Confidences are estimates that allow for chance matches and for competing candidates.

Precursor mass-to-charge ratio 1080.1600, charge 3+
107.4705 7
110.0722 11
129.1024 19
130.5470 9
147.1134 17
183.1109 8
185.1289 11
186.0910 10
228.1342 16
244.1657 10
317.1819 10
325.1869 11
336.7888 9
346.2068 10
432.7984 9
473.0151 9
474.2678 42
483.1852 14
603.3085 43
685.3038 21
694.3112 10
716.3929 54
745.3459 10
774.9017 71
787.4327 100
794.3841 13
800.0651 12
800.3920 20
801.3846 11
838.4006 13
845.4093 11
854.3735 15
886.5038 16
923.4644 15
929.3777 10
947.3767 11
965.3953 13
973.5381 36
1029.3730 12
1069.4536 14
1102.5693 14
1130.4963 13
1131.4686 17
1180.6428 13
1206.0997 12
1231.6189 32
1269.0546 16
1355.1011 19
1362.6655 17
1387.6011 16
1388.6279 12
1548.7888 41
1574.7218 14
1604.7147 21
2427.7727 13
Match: GSNSGMDSNIDLTIVEDEEEESVALEQAQK as its M+1 isotope - 0.90
Theoretical neutral mass: 3236.4514 Da
Explained intensity: 42%
Bond coverage: 12 of 29
From protein: Caveolae-associated protein 2 (CAVIN2, O95810)
Residues: 363-392
Precursor neutral mass: 3237.458 Da (M+1 peak)
Peak annotations: 147.1134 [y1] | 346.2068 [y3] | 474.2678 [y4] | 603.3085 [y5] | 716.3929 [y6] | 787.4327 [y7] | 886.5038 [y8] | 973.5381 [y9] | 1102.5693 [y10] | 1231.6189 [y11] | 745.3459 [y13^2] | 1604.7147 [y14] | 129.1024 [y1-18] | 1387.6011 [b14-18]

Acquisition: The sample was obtained from Homo sapiens. Sample conditions: strain: HCC1143; material: cells; extract: HLA class I bound peptides (immunoprecipitation); method: Q Exactive. Fragmentation technique: HCD.